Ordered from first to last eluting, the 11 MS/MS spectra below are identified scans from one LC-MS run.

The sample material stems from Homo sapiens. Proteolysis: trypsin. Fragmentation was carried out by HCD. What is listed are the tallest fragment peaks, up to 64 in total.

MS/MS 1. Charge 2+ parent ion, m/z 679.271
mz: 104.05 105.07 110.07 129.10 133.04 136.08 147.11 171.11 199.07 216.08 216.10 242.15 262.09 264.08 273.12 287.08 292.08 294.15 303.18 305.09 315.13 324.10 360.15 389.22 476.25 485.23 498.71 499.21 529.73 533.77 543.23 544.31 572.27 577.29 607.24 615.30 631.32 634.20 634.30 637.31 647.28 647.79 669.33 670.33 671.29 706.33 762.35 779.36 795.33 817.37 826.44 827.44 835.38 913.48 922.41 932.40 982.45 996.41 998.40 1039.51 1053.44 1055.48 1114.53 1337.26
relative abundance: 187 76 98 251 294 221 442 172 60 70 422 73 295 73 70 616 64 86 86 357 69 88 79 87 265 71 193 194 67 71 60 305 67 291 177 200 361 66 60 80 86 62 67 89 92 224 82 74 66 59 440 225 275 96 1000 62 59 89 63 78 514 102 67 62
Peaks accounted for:
| m/z | ion |
|---|---|
| 147.11 | y1+ +K |
| 389.22 | y3+ +NQ |
| 476.25 | y4+ +S |
| 577.29 | y5+ +T |
| 706.33 | y6+ +E |
| 835.38 | y7+ +E |
| 922.41 | y8+ +S |
| 1053.44 | y9+ +M |
| 607.24 | y10++ +C(cam) |
| 305.09 | b2+ +(carb)-TC(cam) |
| 129.10 | y1-H2O+ |
| 817.37 | y7-H2O+ |
| 287.08 | b2-H2O+ |
| 634.20 | b5-H2O+ |
| 264.08 | internal C(cam)M-CO |
| 292.08 | internal C(cam)M |
| 104.05 | immonium M |
| 133.04 | immonium C(cam) |
Peptide call: (carb)-TC(cam)MSEETSNQK (99%)
PTMs: carbamylation on the N-terminus and carbamidomethylation on C2; Taxon: Homo sapiens

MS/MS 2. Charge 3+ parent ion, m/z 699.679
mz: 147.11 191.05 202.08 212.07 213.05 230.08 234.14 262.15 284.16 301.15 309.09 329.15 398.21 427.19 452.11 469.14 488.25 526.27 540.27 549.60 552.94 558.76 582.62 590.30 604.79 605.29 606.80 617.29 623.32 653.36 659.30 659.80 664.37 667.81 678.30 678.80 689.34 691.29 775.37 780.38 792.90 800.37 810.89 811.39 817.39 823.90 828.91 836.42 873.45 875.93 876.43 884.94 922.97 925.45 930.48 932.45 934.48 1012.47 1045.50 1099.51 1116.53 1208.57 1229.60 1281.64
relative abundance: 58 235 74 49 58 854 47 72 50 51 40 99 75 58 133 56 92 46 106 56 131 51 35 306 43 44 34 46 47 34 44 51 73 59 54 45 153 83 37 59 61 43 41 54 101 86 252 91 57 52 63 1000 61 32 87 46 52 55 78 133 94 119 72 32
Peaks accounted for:
| m/z | ion |
|---|---|
| 262.15 | y2+ +SR |
| 488.25 | y4+ +PE |
| 617.29 | y5+ +E |
| 873.45 | y7+ +QK |
| 1116.53 | y10+ +GGE |
| 558.76 | y10++ |
| 1229.60 | y11+ +I |
| 792.90 | y14++ +NQI |
| 836.42 | y15++ +S |
| 884.94 | y16++ +P |
| 590.30 | y16+++ |
| 934.48 | y17++ +V |
| 623.32 | y17+++ |
| 230.08 | b2+ +DN |
| 329.15 | b3+ +V |
| 1099.51 | y10-NH3+ |
| 606.80 | y11-NH3++ |
| 876.43 | y16-NH3++ |
| 212.07 | b2-H2O+ |
| 213.05 | b2-NH3+ |
| 202.08 | a2+ |
| 301.15 | a3+ |
| 284.16 | internal VPS |
| 427.19 | internal PSNQ |
| 540.27 | internal PSNQI |
| 653.36 | internal PSNQII |
Peptide call: DNVPSNQIIGGEQKEPESR (99%)
PTMs: none; Taxon: Homo sapiens

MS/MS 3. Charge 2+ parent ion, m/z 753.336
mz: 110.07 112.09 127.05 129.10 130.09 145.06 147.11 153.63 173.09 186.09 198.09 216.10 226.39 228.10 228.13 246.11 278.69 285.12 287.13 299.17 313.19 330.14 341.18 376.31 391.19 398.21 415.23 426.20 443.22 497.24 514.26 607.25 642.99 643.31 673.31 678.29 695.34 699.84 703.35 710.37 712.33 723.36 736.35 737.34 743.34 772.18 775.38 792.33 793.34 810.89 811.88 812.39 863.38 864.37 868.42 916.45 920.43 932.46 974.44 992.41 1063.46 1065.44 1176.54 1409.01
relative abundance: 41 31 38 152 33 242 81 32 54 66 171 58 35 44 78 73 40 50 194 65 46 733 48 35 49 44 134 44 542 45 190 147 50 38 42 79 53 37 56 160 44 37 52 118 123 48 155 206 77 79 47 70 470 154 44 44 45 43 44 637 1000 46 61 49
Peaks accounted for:
| m/z | ion |
|---|---|
| 147.11 | y1+ +K |
| 391.19 | y3+ +ED |
| 607.25 | y5+ +SE |
| 678.29 | y6+ +A |
| 792.33 | y7+ +N |
| 863.38 | y8+ +A |
| 992.41 | y9+ +E |
| 1063.46 | y10+ +A |
| 1176.54 | y11+ +L |
| 145.06 | b1+ +(carb)-T |
| 216.10 | b2+ +A |
| 330.14 | b3+ +N |
| 443.22 | b4+ +L |
| 514.26 | b5+ +A |
| 643.31 | b6+ +E |
| 129.10 | y1-H2O+ |
| 130.09 | y1-NH3+ |
| 198.09 | b2-H2O+ |
| 426.20 | b4-NH3+ |
| 497.24 | b5-NH3+ |
| 415.23 | a4+ |
| 186.09 | internal AN |
| 228.13 | internal NL |
| 299.17 | internal ANL |
Peptide call: (carb)-TANLAEANASEEDK (99%)
PTMs: carbamylation on the N-terminus; Taxon: Homo sapiens

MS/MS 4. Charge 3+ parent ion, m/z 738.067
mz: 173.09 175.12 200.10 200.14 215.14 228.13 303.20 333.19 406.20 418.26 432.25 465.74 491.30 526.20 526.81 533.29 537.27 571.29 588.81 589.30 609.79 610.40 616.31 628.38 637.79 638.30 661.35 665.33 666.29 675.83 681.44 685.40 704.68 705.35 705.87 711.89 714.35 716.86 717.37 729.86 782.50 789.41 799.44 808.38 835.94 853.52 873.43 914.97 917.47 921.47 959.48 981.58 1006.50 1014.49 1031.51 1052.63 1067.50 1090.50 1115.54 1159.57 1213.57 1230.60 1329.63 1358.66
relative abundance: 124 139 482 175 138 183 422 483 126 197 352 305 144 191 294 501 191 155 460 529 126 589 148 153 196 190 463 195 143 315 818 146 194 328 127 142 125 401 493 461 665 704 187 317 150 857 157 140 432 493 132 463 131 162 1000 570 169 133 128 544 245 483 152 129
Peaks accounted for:
| m/z | ion |
|---|---|
| 303.20 | y3+ +GVK |
| 432.25 | y4+ +E |
| 533.29 | y5+ +T |
| 661.35 | y6+ +Q |
| 789.41 | y7+ +Q |
| 917.47 | y8+ +Q |
| 1031.51 | y9+ +N |
| 1159.57 | y10+ +Q |
| 1230.60 | y11+ +A |
| 1358.66 | y12+ +Q |
| 610.40 | b5+ |
| 681.44 | b6+ +A |
| 782.50 | b7+ +T |
| 853.52 | b8+ +A |
| 981.58 | b9+ +Q |
| 491.30 | b9++ |
| 1052.63 | b10+ +A |
| 526.81 | b10++ |
| 711.89 | b13++ +QNQ |
| 1014.49 | y9-NH3+ |
| 571.29 | y10-H2O++ |
| 1213.57 | y11-NH3+ |
| 418.26 | b8-H2O++ |
| 173.09 | internal AT |
| 200.10 | internal AQ |
| 200.14 | internal NL-CO |
| 228.13 | internal NL |
Peptide call: LRNLIATAQAQNQQQTEGVK selected as M+1 (90%)
PTMs: none; Taxon: Homo sapiens

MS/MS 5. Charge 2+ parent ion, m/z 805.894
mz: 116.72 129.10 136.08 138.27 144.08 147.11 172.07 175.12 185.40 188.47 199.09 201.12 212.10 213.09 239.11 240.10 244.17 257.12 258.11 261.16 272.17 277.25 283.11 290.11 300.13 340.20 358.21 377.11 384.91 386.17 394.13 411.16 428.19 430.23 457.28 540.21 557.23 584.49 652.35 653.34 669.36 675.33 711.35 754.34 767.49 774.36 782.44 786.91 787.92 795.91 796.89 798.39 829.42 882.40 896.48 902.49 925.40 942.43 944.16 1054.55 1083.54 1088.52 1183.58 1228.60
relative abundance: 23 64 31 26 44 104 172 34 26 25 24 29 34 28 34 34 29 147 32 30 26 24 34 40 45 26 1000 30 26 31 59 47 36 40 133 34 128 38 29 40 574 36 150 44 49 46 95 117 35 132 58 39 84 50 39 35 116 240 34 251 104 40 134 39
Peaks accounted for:
| m/z | ion |
|---|---|
| 147.11 | y1+ +K |
| 261.16 | y2+ +N |
| 358.21 | y3+ +P |
| 457.28 | y4+ +V |
| 669.36 | y6+ +PD |
| 782.44 | y7+ +L |
| 896.48 | y8+ +N |
| 1054.55 | y10+ +GT |
| 1183.58 | y11+ +E |
| 172.07 | b1+ +(carb)-Q |
| 300.13 | b2+ +Q |
| 428.19 | b3+ +Q |
| 557.23 | b4+ +E |
| 942.43 | b8+ |
| 129.10 | y1-H2O+ |
| 340.20 | y3-H2O+ |
| 711.35 | y13-H2O++ |
| 283.11 | b2-NH3+ |
| 411.16 | b3-NH3+ |
| 540.21 | b4-NH3+ |
| 925.40 | b8-NH3+ |
| 144.08 | a1+ |
| 796.89 | p-H2O++ |
| 212.10 | internal PN |
| 213.09 | internal PD |
| 240.10 | internal QE-H2O |
| 257.12 | internal QQ |
| 258.11 | internal QE |
| 386.17 | internal QQE |
Peptide call: (carb)-QQQEGTNLPDVPNK (99%)
PTMs: carbamylation on the N-terminus; Taxon: Homo sapiens

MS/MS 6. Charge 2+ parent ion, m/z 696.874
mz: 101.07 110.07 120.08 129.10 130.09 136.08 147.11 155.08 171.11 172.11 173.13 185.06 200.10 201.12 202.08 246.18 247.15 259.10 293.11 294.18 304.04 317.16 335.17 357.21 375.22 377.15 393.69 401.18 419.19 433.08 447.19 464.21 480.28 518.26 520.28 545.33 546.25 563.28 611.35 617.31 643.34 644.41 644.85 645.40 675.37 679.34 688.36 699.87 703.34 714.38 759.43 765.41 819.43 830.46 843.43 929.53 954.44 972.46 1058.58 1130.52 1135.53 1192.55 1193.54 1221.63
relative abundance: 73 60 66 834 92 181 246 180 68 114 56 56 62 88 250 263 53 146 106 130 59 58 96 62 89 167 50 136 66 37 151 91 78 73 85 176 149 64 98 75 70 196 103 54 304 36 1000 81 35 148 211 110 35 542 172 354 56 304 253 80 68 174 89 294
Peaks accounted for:
| m/z | ion |
|---|---|
| 147.11 | y1+ +K |
| 246.18 | y2+ +V |
| 375.22 | y3+ +E |
| 545.33 | y5+ +GI |
| 644.41 | y6+ +V |
| 759.43 | y7+ +D |
| 830.46 | y8+ +A |
| 929.53 | y9+ +V |
| 1058.58 | y10+ +E |
| 1221.63 | y11+ +Y |
| 172.11 | b1+ +(carb)-K |
| 335.17 | b2+ +Y |
| 464.21 | b3+ +E |
| 563.28 | b4+ +V |
| 129.10 | y1-H2O+ |
| 130.09 | y1-NH3+ |
| 357.21 | y3-H2O+ |
| 317.16 | b2-H2O+ |
| 447.19 | b3-NH3+ |
| 546.25 | b4-NH3+ |
| 1130.52 | b10-NH3+ |
| 688.36 | p-NH3++ |
| 171.11 | internal VA |
| 293.11 | internal YE |
| 136.08 | immonium Y |
Peptide call: (carb)-KYEVADVGIEVK (99%)
PTMs: carbamylation on the N-terminus; Taxon: Homo sapiens

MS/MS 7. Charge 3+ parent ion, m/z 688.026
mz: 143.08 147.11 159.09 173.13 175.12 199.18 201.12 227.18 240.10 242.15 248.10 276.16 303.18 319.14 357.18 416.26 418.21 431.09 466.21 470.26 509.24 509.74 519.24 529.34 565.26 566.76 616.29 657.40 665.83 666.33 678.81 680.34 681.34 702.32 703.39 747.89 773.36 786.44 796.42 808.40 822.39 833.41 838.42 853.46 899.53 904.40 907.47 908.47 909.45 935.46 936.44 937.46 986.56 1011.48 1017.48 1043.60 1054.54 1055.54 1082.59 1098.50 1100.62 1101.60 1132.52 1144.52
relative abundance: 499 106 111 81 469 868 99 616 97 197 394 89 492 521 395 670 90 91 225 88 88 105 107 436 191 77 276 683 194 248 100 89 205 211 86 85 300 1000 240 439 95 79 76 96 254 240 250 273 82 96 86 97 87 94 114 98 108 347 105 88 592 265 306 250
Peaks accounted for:
| m/z | ion |
|---|---|
| 175.12 | y1+ +R |
| 303.18 | y2+ +Q |
| 416.26 | y3+ +L |
| 529.34 | y4+ +L |
| 657.40 | y5+ +Q |
| 786.44 | y6+ +E |
| 899.53 | y7+ +L |
| 986.56 | y8+ +S |
| 227.18 | b2+ +LL |
| 833.41 | b7+ |
| 1082.59 | y10-H2O+ |
| 1144.52 | b11-H2O+ |
| 199.18 | a2+ |
| 173.13 | internal SL-CO |
| 201.12 | internal SL |
| 242.15 | internal QL |
Peptide call: LLFSEDQQGGSLEQLLQR selected as M+1 (90%)
PTMs: none; Taxon: Homo sapiens

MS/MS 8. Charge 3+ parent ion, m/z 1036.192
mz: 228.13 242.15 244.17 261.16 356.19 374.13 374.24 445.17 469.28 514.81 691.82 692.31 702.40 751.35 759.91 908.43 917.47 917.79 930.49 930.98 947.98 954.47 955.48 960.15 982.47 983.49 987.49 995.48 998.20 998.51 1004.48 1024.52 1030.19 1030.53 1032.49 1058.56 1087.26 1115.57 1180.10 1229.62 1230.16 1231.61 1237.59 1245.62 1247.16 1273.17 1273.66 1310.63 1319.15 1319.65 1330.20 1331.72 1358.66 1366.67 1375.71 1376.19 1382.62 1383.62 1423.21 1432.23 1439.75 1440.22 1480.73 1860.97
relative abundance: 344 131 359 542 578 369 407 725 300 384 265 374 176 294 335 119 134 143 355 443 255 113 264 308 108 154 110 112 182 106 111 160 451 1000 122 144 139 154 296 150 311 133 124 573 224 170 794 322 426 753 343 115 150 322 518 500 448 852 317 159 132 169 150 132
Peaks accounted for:
| m/z | ion |
|---|---|
| 261.16 | y2+ +NK |
| 374.24 | y3+ +L |
| 244.17 | y4++ +I |
| 514.81 | y9++ |
| 702.40 | y12++ +LFD |
| 759.91 | y13++ +D |
| 930.49 | y16++ +PED |
| 1058.56 | y18++ +KQ |
| 1115.57 | y19++ +N |
| 1180.10 | y20++ +E |
| 1245.62 | y21++ +M |
| 1319.15 | y22++ +F |
| 1375.71 | y23++ +L |
| 960.15 | y24+++ +Q |
| 228.13 | b2+ +NL |
| 356.19 | b3+ +Q |
| 469.28 | b4+ +L |
| 908.43 | b15++ |
| 1366.67 | b23++ |
| 1423.21 | b24++ +L |
| 1310.63 | y22-NH3++ |
| 1030.19 | p-NH3+++ |
| 930.98 | y16++ isotope |
| 1030.53 | p-NH3+++ isotope |
| 1319.65 | y22++ isotope |
Peptide call: NLQLFMENKQPEDDLFDRLNTGILNK selected as M+1 (90%)
PTMs: none; Taxon: Homo sapiens

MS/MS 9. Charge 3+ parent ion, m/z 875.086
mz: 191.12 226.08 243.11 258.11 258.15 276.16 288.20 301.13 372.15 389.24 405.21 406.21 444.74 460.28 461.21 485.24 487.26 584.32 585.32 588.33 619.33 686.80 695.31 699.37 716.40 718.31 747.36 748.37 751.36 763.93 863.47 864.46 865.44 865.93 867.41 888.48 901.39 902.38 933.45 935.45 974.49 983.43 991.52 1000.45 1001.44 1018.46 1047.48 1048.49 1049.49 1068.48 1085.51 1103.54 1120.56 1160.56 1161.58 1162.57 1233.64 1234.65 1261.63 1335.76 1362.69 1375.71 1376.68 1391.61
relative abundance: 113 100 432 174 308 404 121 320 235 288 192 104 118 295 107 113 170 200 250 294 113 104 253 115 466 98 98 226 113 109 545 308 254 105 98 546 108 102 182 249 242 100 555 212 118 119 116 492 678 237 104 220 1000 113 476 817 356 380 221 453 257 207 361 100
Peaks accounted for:
| m/z | ion |
|---|---|
| 276.16 | y2+ +EK |
| 389.24 | y3+ +I |
| 460.28 | y4+ +A |
| 588.33 | y5+ +Q |
| 716.40 | y6+ +Q |
| 863.47 | y7+ +F |
| 991.52 | y8+ +Q |
| 1120.56 | y9+ +E |
| 1233.64 | y10+ +I |
| 1362.69 | y11+ +E |
| 461.21 | b4+ |
| 718.31 | b6+ +QE |
| 1018.46 | b9+ +NSV |
| 258.15 | y2-H2O+ |
| 699.37 | y6-NH3+ |
| 974.49 | y8-NH3+ |
| 487.26 | y8-H2O++ |
| 1103.54 | y9-NH3+ |
| 901.39 | b8-H2O+ |
| 902.38 | b8-NH3+ |
| 1000.45 | b9-H2O+ |
| 1001.44 | b9-NH3+ |
| 191.12 | a2+ |
| 372.15 | internal NQE |
Peptide call: AFQNQENSVNQEIEQFQQAIEK selected as M+1 (90%)
PTMs: none; Taxon: Homo sapiens

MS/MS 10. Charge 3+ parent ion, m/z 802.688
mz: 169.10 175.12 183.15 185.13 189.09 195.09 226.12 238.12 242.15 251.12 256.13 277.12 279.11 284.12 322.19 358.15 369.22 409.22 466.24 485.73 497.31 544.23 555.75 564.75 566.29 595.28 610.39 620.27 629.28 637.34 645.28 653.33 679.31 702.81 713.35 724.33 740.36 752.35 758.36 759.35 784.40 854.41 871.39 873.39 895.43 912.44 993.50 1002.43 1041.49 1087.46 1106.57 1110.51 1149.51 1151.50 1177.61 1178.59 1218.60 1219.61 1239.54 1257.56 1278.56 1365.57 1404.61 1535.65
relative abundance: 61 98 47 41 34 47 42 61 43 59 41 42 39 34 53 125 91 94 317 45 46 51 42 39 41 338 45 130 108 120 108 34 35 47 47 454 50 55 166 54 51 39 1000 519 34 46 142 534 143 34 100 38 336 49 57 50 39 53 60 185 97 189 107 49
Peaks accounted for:
| m/z | ion |
|---|---|
| 175.12 | y1+ +R |
| 322.19 | y2+ +F |
| 409.22 | y3+ +S |
| 466.24 | y4+ +G |
| 595.28 | y5+ +E |
| 724.33 | y6+ +E |
| 871.39 | y7+ +F |
| 1002.43 | y8+ +M |
| 1149.51 | y9+ +F |
| 1278.56 | y10+ +E |
| 1365.57 | y11+ +S |
| 195.09 | b2+ +GH |
| 358.15 | b3+ +Y |
| 544.23 | b4+ +W |
| 645.28 | b5+ +T |
| 758.36 | b6+ +I |
| 873.39 | b7+ +D |
| 485.73 | b8++ +P |
| 1041.49 | b9+ +A |
| 564.75 | b10++ +S |
| 1257.56 | b11+ +E |
| 629.28 | b11++ |
| 1404.61 | b12+ +F |
| 702.81 | b12++ |
| 1535.65 | b13+ +M |
| 740.36 | b6-H2O+ |
| 1110.51 | b10-H2O+ |
| 555.75 | b10-H2O++ |
| 1239.54 | b11-H2O+ |
| 620.27 | b11-H2O++ |
| 169.10 | internal PA |
| 238.12 | internal PAS-H2O |
| 251.12 | internal FM-CO |
| 256.13 | internal PAS |
| 277.12 | internal EF |
| 279.11 | internal FM |
| 284.12 | internal DPA |
Peptide call: GHYWTIDPASEFMFEEGSFR (99%)
PTMs: none

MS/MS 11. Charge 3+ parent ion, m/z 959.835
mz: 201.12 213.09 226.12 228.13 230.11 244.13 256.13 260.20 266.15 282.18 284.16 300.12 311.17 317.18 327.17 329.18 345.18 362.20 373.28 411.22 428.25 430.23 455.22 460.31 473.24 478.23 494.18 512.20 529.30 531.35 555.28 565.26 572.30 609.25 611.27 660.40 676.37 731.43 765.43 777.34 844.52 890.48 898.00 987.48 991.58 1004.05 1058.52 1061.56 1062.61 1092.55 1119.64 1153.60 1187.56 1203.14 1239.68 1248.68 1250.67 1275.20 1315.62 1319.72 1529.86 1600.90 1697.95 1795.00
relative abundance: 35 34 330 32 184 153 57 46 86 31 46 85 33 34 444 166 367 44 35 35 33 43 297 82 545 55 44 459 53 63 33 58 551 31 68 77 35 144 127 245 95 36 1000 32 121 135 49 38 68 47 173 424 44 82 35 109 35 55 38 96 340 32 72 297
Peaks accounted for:
| m/z | ion |
|---|---|
| 260.20 | y2+ +LK |
| 373.28 | y3+ +L |
| 460.31 | y4+ +S |
| 531.35 | y5+ +A |
| 660.40 | y6+ +E |
| 731.43 | y7+ +A |
| 844.52 | y8+ +L |
| 991.58 | y9+ +F |
| 1119.64 | y11+ +GA |
| 1248.68 | y12+ +E |
| 1319.72 | y13+ +A |
| 1529.86 | y15+ +PL |
| 765.43 | y15++ |
| 1600.90 | y16+ +A |
| 1697.95 | y17+ +P |
| 1795.00 | y18+ +P |
| 898.00 | y18++ |
| 1004.05 | y20++ +PD |
| 1061.56 | y21++ +D |
| 1153.60 | y23++ +PS |
| 1203.14 | y24++ +V |
| 244.13 | b2+ +(carb)-TV |
| 345.18 | b3+ +T |
| 473.24 | b4+ +Q |
| 572.30 | b5+ +V |
| 226.12 | b2-H2O+ |
| 327.17 | b3-H2O+ |
| 455.22 | b4-H2O+ |
| 555.28 | b5-NH3+ |
| 317.18 | a3+ |
| 201.12 | internal VT |
| 213.09 | internal DP |
| 228.13 | internal QV |
| 230.11 | internal TQ |
| 266.15 | internal PPA |
| 282.18 | internal APL |
| 284.16 | internal VPS |
| 300.12 | internal PSD |
| 311.17 | internal VTQ-H2O |
| 329.18 | internal VTQ |
| 411.22 | internal PLAE |
| 428.25 | internal VTQV |
| 478.23 | internal PDPPA |
| 512.20 | internal PSDPD |
| 609.25 | internal PSDPDP |
Peptide call: (carb)-TVTQVPSDPDPPAPLAEGAFLAEASLLK (99%)
PTMs: carbamylation on the N-terminus; Taxon: Homo sapiens